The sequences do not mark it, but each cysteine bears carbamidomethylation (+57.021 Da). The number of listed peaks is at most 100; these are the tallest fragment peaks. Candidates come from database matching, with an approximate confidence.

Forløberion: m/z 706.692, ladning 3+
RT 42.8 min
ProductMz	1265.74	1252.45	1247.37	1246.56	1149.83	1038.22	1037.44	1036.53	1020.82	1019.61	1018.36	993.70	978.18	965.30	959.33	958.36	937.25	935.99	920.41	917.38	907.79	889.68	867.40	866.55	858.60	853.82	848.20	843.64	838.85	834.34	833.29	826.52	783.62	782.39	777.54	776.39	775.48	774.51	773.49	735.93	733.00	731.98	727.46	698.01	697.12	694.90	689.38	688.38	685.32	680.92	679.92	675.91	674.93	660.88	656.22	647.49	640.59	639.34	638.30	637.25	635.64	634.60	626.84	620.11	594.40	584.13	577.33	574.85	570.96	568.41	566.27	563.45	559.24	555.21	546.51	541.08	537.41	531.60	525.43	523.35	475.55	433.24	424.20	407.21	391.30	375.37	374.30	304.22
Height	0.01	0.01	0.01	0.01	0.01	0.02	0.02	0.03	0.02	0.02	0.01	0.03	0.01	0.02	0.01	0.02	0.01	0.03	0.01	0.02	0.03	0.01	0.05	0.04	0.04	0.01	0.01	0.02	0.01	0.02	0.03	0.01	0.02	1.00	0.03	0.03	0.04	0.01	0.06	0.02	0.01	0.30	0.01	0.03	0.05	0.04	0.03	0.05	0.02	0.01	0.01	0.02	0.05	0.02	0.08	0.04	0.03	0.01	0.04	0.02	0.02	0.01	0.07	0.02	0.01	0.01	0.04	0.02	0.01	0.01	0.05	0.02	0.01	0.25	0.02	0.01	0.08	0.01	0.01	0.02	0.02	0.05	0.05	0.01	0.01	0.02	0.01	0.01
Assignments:
- 433.24: y3
- 647.49: y5
- 833.29: y7
- 577.33: y9++
- 626.84: y10++
- 731.98: y12++
- 782.39: y13++
- 867.40: y15++
- 555.21: b6
- 656.22: b7
- 866.55: b9
- 563.45: b11++
- 843.64: b16++
- 424.20: b5-H2O
- 537.41: b6-H2O
- 638.30: b7-H2O
- 639.34: b7-H2O M+1
Match: ALSLGITPIVCCGETLEER
Confidence: almost certain, 99%
Not ruled out: n/a
Modifications: only the fixed ones | Molecular formula: C89H152N24O31S2 | Calculated monoisotopic mass: 2117.0497 Da | Cleavages seen: 9 of 18 | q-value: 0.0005 | Residues whose order the peaks leave open: A1-L4, G5-I6, P8-I9, G13-E14, T15-L16, E17-R19

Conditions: Organisms in this study: Acetobacterium wieringae and Anaerotignum neopropionicum DSM 3847. Protease used: trypsin. Spectra were recorded on LTQ Orbitrap using CID fragmentation. Fragments were measured at unit resolution, so match them within 0.5 m/z.